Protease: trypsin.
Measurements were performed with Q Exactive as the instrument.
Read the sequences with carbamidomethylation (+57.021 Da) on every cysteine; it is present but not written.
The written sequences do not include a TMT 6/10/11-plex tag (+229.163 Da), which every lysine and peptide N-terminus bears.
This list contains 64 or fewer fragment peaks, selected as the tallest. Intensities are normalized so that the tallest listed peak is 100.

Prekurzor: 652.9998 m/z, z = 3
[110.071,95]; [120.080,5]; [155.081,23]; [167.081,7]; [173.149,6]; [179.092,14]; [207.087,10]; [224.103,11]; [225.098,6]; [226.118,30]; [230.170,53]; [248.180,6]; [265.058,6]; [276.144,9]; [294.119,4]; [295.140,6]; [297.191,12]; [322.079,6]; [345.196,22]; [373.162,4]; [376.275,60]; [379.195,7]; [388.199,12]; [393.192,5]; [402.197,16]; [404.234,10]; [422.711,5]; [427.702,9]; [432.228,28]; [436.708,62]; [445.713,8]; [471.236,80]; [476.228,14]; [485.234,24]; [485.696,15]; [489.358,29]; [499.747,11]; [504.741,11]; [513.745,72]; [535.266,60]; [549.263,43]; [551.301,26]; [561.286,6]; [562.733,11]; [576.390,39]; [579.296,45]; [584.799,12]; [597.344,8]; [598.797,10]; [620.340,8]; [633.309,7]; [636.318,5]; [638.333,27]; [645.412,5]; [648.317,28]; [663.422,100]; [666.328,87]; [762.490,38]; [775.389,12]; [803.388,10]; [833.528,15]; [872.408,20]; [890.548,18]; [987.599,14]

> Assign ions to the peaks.
663.422 -> y4 | 110.071 -> imm H | 666.328 -> b4 | 513.745 -> b8-98^2+ | 436.708 -> b6-98^2+ | 376.275 -> y1 | 230.170 -> intact tag | 579.296 -> b3 | 549.263 -> b9-98^2+ | 576.390 -> y3 | 762.490 -> y5 | 226.118 -> PGA internal | 489.358 -> y2 | 648.317 -> b4-18 | 432.228 -> b2 | 638.333 -> a4 | 551.301 -> a3 | 485.234 -> b7-98^2+ | 155.081 -> PG internal | 345.196 -> b1 | 872.408 -> b6-98 | 890.548 -> y7 | 402.197 -> b5^2+ | 833.528 -> y6 | 485.696 -> b6^2+ | 987.599 -> y8 | 775.389 -> a5 | 562.733 -> b8^2+ | 404.234 -> a2 | 598.797 -> b10-98^2+ | 207.087 -> SH-18 internal | 803.388 -> b5 | 597.344 -> y10-98^2+ | 620.340 -> precursor-98^3+ | 322.079 -> S[Phospho]PG internal | 561.286 -> b3-18 | 225.098 -> SH internal | 265.058 -> S[Phospho]P internal | 645.412 -> y4-18 | 393.192 -> b5-18^2+ | 120.080 -> imm F

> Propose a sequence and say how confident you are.
DSFSHS[Phospho]PGAVSSLK
Chance of being right: 0.99

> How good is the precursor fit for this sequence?
The theoretical m/z is 652.9993, which gives an error of +0.8 ppm.

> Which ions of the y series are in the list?
y1, y2, y3, y4, y5, y6, y7 and y8.